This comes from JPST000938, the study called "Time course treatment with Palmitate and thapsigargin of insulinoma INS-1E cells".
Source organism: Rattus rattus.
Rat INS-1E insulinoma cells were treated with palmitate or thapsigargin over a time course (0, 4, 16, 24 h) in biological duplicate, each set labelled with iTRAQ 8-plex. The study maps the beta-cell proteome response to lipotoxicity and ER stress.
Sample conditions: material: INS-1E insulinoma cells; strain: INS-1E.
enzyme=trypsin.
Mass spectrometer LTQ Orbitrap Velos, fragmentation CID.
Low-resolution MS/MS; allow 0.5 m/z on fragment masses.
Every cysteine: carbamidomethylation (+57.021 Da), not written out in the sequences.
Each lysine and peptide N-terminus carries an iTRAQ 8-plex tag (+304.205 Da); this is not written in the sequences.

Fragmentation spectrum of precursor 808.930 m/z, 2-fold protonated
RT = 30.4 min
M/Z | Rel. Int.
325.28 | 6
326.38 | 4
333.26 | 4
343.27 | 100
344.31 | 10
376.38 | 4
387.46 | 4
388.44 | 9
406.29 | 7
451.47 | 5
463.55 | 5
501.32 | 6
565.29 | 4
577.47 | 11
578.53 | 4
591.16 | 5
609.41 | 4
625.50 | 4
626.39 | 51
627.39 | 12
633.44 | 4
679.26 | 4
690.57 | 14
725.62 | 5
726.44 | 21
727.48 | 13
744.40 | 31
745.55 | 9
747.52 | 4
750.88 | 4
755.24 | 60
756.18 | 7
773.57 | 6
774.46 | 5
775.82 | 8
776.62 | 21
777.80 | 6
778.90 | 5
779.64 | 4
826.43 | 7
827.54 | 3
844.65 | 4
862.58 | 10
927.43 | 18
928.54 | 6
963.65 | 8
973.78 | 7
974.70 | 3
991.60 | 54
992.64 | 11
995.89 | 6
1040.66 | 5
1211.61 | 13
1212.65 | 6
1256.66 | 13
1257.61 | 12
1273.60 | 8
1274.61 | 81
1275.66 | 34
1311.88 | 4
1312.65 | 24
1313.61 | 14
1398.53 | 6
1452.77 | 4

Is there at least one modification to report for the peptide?
The answer is no.

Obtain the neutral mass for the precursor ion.
Subtract 1.00728 from the m/z and multiply the result by 2: 1615.845 Da.

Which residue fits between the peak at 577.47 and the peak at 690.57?
The gap comes to 113.10. The residue that fits is leucine or isoleucine (L/I), residue mass 113.08.

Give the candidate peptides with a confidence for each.
TGNLTAEPADPAR
Match probability: 99%

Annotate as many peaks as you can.
- 343.27: y(3)
- 1274.61: b(10)
- 755.24: y(7)
- 991.60: b(7)
- 626.39: y(6)
- 1275.66: b(10) iso1
- 927.43: y(9)
- 690.57: b(4)
- 1256.66: b(10)-18
- 1211.61: y(12)
- 1257.61: b(10)-18 iso1
- 627.39: y(6) iso1
- 577.47: b(3)
- 992.64: b(7) iso1
- 862.58: b(6)
- 963.65: a(7)
- 406.29: b(1)
- 826.43: y(8)
- 756.18: y(7) iso1
- 1212.65: y(12) iso1
- 928.54: y(9) iso1
- 325.28: y(3)-18
- 773.57: b(5)-18
- 1040.66: y(10)
- 609.41: y(6)-17
- 844.65: b(6)-18
- 578.53: b(3) iso1
- 827.54: y(8) iso1

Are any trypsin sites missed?
None were missed.

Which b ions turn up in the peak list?
b1, b3, b4, b6, b7 and b10.

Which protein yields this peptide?
Codanin 1 (Cdan1, A0ABK0LK58, Rattus norvegicus), residues 316 to 328.